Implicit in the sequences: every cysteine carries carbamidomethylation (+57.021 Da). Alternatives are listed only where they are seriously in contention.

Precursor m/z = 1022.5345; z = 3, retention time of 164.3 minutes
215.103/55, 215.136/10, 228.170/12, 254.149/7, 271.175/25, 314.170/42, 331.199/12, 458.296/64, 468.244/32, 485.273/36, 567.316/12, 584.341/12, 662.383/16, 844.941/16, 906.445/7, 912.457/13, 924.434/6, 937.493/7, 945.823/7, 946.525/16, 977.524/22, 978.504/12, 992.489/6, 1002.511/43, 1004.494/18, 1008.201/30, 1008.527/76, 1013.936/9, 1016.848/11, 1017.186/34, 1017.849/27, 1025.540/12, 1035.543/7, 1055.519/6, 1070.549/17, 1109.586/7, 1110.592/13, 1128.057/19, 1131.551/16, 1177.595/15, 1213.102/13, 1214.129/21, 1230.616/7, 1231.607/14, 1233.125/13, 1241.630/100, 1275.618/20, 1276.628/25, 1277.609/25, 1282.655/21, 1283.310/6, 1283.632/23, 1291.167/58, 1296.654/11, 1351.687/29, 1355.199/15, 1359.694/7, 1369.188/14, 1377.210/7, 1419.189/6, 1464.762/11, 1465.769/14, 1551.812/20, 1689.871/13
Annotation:
y4	458.296
y6 +GF	662.383
y9 +GVQ	946.525
y10 +Y	1109.586
y13 +GGQ	1351.687
y14 +L	1464.762
y15 +S	1551.812
y16(2+) +H	844.941
y18(2+) +KH	977.524
y20(2+) +AD	1070.549
y21(2+) +D	1128.057
y22(2+) +V	1177.595
y23(2+) +A	1213.102
y24(2+) +G	1241.630
y25(2+) +V	1291.167
b2 +DV	215.103
b3 +V	314.170
b4 +K(carb)	485.273
b5 +V	584.341
y24-NH3(2+)	1233.125
y25-NH3(2+)	1282.655
b4-NH3	468.244
b5-NH3	567.316
b13-H2O	1359.694
b18-NH3(2+)	906.445
precursor-NH3(3+)	1016.848
internal-VK(carb)	271.175
precursor-NH3(3+)+i	1017.186
y14+i	1465.769
Interpretation: DVVK(carb)VGAVDADKHHSLGGQYGVQGFPTIK
Confidence in the match: moderate
Close rivals: (carb)-DVVKVGAVDADKHHSLGGQYGVQGFPTIK [very low]
Protein match: Protein disulfide-isomerase A6 (PDIA6, Q15084)
Observed mass: 3064.582 Da

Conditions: Sample organism: Homo sapiens. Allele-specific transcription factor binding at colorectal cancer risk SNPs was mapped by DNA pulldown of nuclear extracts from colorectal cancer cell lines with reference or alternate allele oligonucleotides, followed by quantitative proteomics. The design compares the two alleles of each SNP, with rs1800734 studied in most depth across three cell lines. Experimental condition: strain: LoVo. Digestion was done with trypsin. Fragmentation type: HCD.